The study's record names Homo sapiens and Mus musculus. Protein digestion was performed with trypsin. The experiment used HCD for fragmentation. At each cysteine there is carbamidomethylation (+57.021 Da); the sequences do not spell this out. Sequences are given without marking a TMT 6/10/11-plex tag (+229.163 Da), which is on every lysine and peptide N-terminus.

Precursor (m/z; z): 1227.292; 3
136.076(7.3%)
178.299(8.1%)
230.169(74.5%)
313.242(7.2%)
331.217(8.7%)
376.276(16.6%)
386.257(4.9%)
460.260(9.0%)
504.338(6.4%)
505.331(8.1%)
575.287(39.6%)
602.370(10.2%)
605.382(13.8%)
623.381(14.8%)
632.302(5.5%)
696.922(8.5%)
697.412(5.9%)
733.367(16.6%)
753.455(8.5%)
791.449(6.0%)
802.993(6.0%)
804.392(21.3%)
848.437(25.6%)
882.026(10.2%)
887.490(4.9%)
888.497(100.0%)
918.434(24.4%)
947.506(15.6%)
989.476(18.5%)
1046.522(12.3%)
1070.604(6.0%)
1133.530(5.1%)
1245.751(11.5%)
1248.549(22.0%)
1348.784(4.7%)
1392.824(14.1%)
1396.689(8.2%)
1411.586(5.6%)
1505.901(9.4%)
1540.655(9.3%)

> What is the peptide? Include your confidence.
TEDGTANAGSDYEFTEGTVIFKPGETQK
Match confidence: 99%

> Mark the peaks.
Y immonium at 136.076, tag ion at 230.169, b1 at 331.217, y1 at 376.276, b2 at 460.260, y2 at 504.338, int. FK at 505.331, b3 at 575.287, y3 at 605.382, y7 2+ at 623.381, b4 at 632.302, y8 2+ at 696.922, y9 2+ at 753.455, y5 at 791.449, y10 2+ at 802.993, b6 at 804.392, y12 2+ at 882.026, y6 at 888.497, b7 at 918.434, b8 at 989.476, y15 2+ at 1070.604, b10 at 1133.530, y7 at 1245.751, b11 at 1248.549, y8 at 1392.824, b22 2+ at 1396.689, y9 at 1505.901, b13 at 1540.655

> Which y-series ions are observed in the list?
y1, y2, y3, y5, y6, y7, y8, y9, y10, y12 and y15.

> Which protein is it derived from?
Sodium/calcium exchanger 1 (Q9ET74, Mus musculus), residues 443 to 470; number of other genes with the same peptide: 1.

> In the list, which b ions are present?
b1, b2, b3, b4, b6, b7, b8, b10, b11, b13 and b22.

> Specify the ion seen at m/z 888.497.
Ion: y6. m/z: 888.497. Corresponds to the last 6 residues (PGETQK), charge 1+.